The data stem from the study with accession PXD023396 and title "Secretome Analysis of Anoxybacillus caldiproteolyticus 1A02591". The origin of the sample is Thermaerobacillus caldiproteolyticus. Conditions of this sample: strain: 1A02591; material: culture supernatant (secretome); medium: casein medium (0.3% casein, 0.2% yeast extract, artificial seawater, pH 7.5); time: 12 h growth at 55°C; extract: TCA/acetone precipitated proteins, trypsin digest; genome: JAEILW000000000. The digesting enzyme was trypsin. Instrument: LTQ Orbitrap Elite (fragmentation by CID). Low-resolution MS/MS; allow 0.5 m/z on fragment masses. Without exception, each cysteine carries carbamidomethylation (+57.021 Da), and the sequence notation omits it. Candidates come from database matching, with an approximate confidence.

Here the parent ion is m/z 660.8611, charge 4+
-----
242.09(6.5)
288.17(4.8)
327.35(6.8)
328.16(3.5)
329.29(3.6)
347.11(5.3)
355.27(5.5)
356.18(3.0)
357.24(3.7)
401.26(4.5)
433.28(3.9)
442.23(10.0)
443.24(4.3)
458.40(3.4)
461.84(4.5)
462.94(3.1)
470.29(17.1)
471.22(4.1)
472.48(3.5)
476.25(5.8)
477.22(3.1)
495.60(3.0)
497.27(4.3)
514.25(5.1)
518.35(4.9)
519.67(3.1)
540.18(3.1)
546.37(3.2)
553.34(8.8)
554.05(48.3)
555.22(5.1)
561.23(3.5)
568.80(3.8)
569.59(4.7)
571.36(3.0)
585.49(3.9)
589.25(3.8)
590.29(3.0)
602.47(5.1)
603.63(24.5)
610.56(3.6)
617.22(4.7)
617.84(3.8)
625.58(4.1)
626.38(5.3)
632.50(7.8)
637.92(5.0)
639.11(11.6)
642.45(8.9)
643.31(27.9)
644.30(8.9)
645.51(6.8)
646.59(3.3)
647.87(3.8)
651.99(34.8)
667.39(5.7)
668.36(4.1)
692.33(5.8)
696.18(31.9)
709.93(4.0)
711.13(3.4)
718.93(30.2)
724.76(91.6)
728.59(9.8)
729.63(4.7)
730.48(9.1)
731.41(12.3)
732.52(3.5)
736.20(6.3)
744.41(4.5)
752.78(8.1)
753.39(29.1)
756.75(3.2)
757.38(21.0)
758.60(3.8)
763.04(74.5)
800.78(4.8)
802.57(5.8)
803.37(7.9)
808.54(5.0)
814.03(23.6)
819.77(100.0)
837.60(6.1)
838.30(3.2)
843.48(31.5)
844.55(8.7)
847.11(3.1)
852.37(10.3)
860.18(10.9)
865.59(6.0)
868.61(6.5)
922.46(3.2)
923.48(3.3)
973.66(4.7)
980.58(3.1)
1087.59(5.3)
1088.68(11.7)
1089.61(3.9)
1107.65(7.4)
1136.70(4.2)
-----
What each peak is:
728.59: y8
865.59: y9 +H
922.46: y10 +G
554.05: y12++ +AL
603.63: y13++ +V
639.11: y14++ +A
753.39: y17++ +NGG
724.76: y23+++
763.04: y24+++ +D
819.77: y26+++ +GL
843.48: y27+++ +A
242.09: b3 +IAG
355.27: b4 +L
470.29: b5 +D
923.48: b9
1136.70: b11 +NV
860.18: b18++
1088.68: y12-H2O
442.23: a5
696.18: y16++ or b7
471.22: b5 M+1
729.63: y8 M+1
Peptide: IAGLDPEKVNVNGGAVALGHPIGASGAR (almost certain)
PTMs: none | Calculated mass: 2639.4143 Da | Precursor error: +0.4 ppm | Share of listed intensity explained: 52% | Bond coverage: 13 of 27 | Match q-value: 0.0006 | Organism: Thermaerobacillus caldiproteolyticus | Observed mass: 2639.415 Da